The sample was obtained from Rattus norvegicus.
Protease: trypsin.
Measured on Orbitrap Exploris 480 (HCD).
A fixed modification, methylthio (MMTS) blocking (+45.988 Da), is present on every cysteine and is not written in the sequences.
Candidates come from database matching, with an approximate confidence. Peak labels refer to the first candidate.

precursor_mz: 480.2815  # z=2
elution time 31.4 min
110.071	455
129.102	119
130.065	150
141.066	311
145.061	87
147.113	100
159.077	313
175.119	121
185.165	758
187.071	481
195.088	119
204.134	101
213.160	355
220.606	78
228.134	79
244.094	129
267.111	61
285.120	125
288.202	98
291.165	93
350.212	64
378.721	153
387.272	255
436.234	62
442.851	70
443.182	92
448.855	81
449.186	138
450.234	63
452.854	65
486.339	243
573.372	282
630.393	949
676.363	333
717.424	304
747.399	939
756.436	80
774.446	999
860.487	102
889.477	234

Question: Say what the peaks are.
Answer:
  147.113 y1
  291.165 y3
  676.363 y8
  747.399 y9
  860.487 y10
  213.160 b2
  129.102 y1-H2O
  185.165 a2

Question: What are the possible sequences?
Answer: VLAGGASIGSK (confidence 99%)
Another precursor seems to contribute: ADGSGSVVLR (2+, m/z 480.76): y1 175.119, b2 187.071, b3 244.094, y2 288.202, y3 387.272, y4 486.339, y5 573.372, y6 630.393, y7 717.424, y8 774.446, y9 889.477